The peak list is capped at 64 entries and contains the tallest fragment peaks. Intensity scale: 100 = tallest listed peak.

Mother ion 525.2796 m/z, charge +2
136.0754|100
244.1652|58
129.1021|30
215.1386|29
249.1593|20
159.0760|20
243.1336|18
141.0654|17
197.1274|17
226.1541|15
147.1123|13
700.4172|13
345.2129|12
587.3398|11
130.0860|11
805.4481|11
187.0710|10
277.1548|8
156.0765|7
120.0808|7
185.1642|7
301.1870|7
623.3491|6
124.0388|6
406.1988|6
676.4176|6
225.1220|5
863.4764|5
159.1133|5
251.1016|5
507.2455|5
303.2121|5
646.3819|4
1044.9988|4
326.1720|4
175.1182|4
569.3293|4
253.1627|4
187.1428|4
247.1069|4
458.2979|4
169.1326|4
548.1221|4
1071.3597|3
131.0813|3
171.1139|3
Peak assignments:
y1	147.1123
y2	244.1652
y3	345.2129
y4	458.2979
y5	587.3398
y6	700.4172
y7	863.4764
b2	187.0710
y1-H2O	129.1021
y1-NH3	130.0860
y2-H2O	226.1541
y5-H2O	569.3293
a2	159.0760
IT-CO internal	187.1428
IT-H2O internal	197.1274
IT internal	215.1386
LE-H2O internal	225.1220
LE internal	243.1336
YL-CO internal	249.1593
YL internal	277.1548
EYL internal	406.1988
imm. Y	136.0754
Hits:
  GEYLEITPK [very likely]
Mods: none; Molecular formula: C48H76N10O16; Calculated monoisotopic mass: 1048.5441 Da; Precursor mass error: +0.5 ppm; Intensity explained: 75%; Residues the ladder does not order: G1-E2

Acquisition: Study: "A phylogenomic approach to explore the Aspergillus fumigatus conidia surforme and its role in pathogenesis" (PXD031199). Sample conditions: material: conidial surface peptides (trypsin shaving); medium: potato dextrose agar. The protease used was trypsin. Mass spectrometer used: Q Exactive HF.